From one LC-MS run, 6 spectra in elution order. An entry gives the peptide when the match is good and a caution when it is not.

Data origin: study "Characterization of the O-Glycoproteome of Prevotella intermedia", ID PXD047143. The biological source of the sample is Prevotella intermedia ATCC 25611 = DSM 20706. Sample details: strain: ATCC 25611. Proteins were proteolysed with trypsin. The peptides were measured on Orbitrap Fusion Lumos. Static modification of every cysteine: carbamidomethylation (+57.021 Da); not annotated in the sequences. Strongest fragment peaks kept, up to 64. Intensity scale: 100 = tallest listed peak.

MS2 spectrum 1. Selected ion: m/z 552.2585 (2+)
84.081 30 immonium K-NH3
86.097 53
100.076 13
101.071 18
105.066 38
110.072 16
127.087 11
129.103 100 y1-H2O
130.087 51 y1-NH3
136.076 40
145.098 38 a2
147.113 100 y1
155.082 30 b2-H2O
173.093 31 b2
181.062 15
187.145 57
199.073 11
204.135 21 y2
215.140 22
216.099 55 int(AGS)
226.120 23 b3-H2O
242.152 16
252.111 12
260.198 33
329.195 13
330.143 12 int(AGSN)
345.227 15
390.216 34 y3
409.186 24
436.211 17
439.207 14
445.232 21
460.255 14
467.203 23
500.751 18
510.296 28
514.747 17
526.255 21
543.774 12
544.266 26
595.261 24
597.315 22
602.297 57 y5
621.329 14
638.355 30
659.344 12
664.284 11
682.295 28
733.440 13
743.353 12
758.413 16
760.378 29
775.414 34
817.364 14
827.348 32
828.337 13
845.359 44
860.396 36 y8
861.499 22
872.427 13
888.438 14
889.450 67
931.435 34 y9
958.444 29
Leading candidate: ATAGSNPN[Deamidated]WGK
How sure: very likely, 95%

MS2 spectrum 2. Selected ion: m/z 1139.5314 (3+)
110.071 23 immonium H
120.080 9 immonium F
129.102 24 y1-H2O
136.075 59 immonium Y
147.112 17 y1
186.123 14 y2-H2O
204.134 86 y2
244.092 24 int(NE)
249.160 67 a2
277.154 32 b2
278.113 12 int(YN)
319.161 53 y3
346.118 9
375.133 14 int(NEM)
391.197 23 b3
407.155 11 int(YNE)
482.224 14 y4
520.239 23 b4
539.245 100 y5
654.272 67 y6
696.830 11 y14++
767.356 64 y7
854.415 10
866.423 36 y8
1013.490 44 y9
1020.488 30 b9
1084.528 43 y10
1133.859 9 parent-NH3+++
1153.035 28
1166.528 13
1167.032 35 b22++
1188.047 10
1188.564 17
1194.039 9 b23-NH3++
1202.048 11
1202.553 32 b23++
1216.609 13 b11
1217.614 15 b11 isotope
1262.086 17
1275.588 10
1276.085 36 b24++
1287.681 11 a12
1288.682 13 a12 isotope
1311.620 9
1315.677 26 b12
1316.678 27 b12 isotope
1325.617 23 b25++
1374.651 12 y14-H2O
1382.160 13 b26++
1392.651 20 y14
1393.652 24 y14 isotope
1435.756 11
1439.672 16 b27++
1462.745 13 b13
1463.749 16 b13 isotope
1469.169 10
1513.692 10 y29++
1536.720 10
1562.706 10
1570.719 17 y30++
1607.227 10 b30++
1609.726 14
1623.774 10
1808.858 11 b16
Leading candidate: LYNEMAAARPVVFCGQ[Deamidated]SEGGGHAFVIDGYDGK
How sure: likely, 80%
Not ruled out: LYNEMAAARPVVFCGQSEGGGHAFVIDGYDGK isolated at M+1 [long shot, 10%]
The extra dalton could be deamidation or an isotope peak.

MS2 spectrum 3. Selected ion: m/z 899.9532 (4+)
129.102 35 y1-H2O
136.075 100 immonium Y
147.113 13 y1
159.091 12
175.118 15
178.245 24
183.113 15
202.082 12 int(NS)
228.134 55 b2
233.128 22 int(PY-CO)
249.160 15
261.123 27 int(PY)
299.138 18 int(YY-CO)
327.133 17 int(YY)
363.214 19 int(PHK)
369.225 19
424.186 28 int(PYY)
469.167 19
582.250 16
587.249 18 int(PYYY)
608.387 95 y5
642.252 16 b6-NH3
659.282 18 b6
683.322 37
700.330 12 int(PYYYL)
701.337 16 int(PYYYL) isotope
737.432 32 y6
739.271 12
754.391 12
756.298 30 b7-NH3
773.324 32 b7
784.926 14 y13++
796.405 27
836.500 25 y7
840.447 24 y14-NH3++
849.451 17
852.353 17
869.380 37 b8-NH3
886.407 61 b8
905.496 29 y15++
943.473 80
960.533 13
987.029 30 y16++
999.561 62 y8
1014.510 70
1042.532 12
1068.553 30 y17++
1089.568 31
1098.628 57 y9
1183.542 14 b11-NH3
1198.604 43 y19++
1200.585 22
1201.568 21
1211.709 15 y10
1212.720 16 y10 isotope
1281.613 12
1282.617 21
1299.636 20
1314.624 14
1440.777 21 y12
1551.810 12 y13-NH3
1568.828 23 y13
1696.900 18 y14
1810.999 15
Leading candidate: LNMNDANIINSPYYYLQQNDIVYVEPHKVK isolated at M+1
How sure: very likely, 95%

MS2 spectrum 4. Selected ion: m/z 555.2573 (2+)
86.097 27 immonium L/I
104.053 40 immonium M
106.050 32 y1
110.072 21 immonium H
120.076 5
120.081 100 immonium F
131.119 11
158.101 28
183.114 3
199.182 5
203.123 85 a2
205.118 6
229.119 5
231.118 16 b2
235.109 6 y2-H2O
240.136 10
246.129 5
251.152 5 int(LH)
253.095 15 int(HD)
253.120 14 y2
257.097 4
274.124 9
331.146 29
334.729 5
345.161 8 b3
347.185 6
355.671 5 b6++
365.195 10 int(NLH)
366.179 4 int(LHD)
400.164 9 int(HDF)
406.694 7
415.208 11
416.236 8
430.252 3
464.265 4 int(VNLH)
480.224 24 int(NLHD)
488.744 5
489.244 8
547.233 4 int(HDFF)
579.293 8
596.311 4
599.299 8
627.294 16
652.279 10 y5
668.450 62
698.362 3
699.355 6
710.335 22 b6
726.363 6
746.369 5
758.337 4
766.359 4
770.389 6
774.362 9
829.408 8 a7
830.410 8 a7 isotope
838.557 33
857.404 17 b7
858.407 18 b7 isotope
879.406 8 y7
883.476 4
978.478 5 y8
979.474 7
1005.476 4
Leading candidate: MVNLHDFFS
How sure: near certain, 99%

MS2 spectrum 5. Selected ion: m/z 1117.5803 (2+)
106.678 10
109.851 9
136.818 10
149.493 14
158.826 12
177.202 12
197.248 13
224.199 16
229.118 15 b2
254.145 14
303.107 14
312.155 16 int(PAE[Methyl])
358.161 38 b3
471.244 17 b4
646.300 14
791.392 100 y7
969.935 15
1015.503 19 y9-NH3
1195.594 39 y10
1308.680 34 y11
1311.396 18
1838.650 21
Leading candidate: VEEIIENVIYQIPAE[Methyl]FADK
How sure: long shot, 30%
Not ruled out: VEEIIENVIYQIPAEFAD[Methyl]K [long shot, 5%]
The fragments leave the site open.

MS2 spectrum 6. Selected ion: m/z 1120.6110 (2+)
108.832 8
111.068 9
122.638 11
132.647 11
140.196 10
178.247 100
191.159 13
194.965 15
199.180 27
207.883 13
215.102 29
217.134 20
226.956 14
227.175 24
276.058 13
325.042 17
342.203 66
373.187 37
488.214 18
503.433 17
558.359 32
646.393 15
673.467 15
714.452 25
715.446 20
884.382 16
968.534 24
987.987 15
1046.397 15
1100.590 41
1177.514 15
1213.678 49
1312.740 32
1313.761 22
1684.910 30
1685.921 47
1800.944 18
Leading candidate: not identified